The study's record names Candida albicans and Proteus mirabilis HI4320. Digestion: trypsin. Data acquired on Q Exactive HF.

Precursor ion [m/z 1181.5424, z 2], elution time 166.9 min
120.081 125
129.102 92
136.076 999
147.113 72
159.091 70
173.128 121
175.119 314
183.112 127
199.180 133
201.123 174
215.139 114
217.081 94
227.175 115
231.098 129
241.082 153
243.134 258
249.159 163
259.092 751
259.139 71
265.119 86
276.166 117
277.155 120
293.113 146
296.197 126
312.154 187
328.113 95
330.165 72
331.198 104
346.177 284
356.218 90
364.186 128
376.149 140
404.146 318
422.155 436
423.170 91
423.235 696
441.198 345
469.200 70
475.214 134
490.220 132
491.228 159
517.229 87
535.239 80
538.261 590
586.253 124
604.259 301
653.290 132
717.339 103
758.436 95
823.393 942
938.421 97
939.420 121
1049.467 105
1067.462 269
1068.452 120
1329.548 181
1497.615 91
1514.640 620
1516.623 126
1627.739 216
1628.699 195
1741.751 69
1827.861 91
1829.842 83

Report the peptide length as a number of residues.
Residue count: 20.

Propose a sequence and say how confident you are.
EEYLSLIGQFDEDGLDDFTR, almost certain, 99%

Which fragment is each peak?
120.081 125 F immonium
129.102 92 ?
136.076 999 Y immonium
147.113 72 ?
159.091 70 ?
173.128 121 internal-LS-CO
175.119 314 y1
183.112 127 internal-LS-H2O
199.180 133 internal-LI-CO
201.123 174 internal-LS
215.139 114 ?
217.081 94 ?
227.175 115 internal-LI
231.098 129 a2
241.082 153 b2-H2O
243.134 258 ?
249.159 163 internal-YL-CO
259.092 751 b2
259.139 71 y2-NH3
265.119 86 internal-EY-CO
276.166 117 y2
277.155 120 internal-YL
293.113 146 internal-EY
296.197 126 ?
312.154 187 ?
328.113 95 ?
330.165 72 ?
331.198 104 ?
346.177 284 internal-YLS-H2O
356.218 90 ?
364.186 128 internal-YLS
376.149 140 ?
404.146 318 b3-H2O
422.155 436 b3
423.170 91 ?
423.235 696 y3
441.198 345 ?
469.200 70 ?
475.214 134 ?
490.220 132 ?
491.228 159 ?
517.229 87 b4-H2O
535.239 80 b4
538.261 590 y4
586.253 124 ?
604.259 301 b5-H2O
653.290 132 y5
717.339 103 b6-H2O
758.436 95 ?
823.393 942 y7
938.421 97 y8
939.420 121 ?
1049.467 105 ?
1067.462 269 y9
1068.452 120 ?
1329.548 181 y11
1497.615 91 y13-NH3
1514.640 620 y13
1516.623 126 ?
1627.739 216 ?
1628.699 195 ?
1741.751 69 ?
1827.861 91 ?
1829.842 83 ?

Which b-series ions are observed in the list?
b2, b3 and b4.

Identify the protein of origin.
YcaO domain-containing protein (PMI0707, B4EVA0, Proteus mirabilis), residues 425 to 444.

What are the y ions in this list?
y1, y2, y3, y4, y5, y7, y8, y9, y11 and y13.